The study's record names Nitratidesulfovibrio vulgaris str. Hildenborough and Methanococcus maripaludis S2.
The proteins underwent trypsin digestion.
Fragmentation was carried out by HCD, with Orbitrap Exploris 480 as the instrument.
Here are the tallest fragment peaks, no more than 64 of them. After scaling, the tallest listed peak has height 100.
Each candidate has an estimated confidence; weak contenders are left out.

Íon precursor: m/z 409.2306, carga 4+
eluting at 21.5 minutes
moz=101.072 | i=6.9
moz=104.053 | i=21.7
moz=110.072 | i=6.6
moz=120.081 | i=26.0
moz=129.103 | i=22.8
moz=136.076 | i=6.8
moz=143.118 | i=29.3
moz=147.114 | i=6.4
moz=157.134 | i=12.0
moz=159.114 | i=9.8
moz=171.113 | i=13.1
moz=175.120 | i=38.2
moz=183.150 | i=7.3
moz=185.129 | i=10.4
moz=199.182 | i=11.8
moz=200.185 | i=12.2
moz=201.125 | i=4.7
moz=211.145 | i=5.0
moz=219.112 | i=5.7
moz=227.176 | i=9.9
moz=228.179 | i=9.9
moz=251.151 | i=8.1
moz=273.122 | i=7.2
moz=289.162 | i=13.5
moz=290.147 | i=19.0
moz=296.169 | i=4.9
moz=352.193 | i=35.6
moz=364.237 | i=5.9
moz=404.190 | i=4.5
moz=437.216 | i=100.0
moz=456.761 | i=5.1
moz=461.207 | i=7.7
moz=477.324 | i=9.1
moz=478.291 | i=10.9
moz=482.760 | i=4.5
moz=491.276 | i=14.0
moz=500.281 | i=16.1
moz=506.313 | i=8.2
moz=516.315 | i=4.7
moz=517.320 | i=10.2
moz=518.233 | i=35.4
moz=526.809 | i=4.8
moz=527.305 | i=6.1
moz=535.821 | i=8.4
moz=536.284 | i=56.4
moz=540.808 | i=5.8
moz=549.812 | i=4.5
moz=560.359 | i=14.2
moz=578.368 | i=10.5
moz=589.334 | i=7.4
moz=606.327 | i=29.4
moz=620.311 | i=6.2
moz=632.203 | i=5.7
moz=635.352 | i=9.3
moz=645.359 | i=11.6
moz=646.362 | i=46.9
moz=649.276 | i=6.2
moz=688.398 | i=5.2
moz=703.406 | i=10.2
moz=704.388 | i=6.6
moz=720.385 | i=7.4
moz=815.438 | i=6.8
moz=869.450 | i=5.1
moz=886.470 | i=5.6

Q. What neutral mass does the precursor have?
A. The value is 1632.893 Da, the product of (m/z − 1.00728) and 4.

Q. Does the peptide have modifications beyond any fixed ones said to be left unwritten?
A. None to report.

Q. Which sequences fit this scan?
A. LAKDKDIQSVVFDR, almost certain, 99%

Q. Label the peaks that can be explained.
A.
175.120 → y1
290.147 → y2
437.216 → y3
219.112 → y3++
536.284 → y4
635.352 → y5
185.129 → b2
456.761 → b8++
500.281 → b9++
549.812 → b10++
273.122 → y2-NH3
491.276 → b9-H2O++
540.808 → b10-H2O++
157.134 → a2
101.072 → imm(Q)
120.081 → imm(F)
Likely co-fragmented peptide: HLLLTMGGDGGR, 3+, precursor 409.55. Ions: b2 251.151, y3 289.162, b3 364.237, y4 404.190, y6 518.233, b5 578.368, y7 649.276